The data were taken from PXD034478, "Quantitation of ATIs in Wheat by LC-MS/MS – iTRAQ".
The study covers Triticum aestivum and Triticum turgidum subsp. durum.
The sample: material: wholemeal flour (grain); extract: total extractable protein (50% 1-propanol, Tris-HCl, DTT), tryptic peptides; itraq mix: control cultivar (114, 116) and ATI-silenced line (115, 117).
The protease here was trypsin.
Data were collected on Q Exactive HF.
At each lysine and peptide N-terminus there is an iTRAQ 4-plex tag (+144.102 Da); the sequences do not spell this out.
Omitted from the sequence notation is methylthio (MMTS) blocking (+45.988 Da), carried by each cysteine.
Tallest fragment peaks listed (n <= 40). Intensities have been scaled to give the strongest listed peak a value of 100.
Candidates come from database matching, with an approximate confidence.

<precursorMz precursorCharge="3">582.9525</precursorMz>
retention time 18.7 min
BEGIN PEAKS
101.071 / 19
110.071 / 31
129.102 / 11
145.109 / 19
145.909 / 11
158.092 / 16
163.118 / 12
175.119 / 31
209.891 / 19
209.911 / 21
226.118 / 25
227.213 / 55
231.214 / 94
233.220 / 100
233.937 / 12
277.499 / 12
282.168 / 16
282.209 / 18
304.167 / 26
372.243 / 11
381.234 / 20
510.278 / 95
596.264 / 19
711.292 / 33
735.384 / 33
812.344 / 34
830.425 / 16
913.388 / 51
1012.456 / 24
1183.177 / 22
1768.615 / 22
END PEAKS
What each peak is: 175.119: y_1 +R | 596.264: y_4 +EYE | 711.292: y_5 +D | 812.344: y_6 +T | 913.388: y_7 +T | 1012.456: y_8 +V | 282.168: b_1 +H | 381.234: b_2 +V | 510.278: b_3 +E | 735.384: b_5 +PQ | 158.092: y_1-NH3 | 226.118: internal-PQ | 101.071: imm. Q | 110.071: imm. H | 145.109: intact tag
ID: HVEPQVTTDEYER
How sure: firm
PTMs: only the fixed ones
Chemical formula: C72[13C]3H115N20[15N]O27
Calculated mass: 1745.8342 Da
Precursor mass error: +0.8 ppm
Share of listed intensity explained: 50%
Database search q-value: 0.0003
Precursor neutral mass: 1745.836 Da
Order taken from the database: P4-Q5, E10-E12